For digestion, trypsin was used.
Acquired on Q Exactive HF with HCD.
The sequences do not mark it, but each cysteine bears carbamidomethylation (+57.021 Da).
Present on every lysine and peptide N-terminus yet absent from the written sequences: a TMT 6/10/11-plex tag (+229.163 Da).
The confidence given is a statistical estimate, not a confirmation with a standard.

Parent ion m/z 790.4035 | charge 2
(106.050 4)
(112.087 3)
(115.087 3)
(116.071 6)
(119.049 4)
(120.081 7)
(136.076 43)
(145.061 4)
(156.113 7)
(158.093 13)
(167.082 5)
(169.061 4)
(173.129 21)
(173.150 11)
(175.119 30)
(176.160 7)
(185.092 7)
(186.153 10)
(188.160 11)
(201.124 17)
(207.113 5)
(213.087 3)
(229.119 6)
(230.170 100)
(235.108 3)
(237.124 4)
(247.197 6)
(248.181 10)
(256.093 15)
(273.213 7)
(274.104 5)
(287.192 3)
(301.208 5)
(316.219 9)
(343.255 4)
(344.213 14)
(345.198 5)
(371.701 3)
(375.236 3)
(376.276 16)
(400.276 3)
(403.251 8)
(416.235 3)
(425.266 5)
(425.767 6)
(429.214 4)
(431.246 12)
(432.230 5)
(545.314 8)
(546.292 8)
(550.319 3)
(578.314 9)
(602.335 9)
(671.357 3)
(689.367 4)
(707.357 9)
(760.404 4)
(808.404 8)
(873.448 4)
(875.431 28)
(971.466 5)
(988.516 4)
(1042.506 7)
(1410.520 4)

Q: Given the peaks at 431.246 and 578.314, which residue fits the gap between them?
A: Here the gap is 147.068, a match for phenylalanine (F) with its residue mass of 147.068.

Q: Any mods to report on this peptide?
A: No, nothing to report.

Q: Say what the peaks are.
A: y1 +R (175.119), y3 +SL (375.236), y7 (873.448), b1 +N (344.213), b2 +S (431.246), b3 +F (578.314), b4 +E (707.357), b5 +T (808.404), b6 +Y (971.466), b7 +A (1042.506), y1-NH3 (158.093), a1 (316.219), a2 (403.251), a3 (550.319), immonium R-NH3 (112.087), immonium F (120.081), immonium Y (136.076), intact tag (230.170)

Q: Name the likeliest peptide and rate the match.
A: NSFETYAYSLR (99%)

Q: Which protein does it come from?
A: Heat shock protein 70 (EMIHUDRAFT_470246, R1E3S2), residues 615 to 625.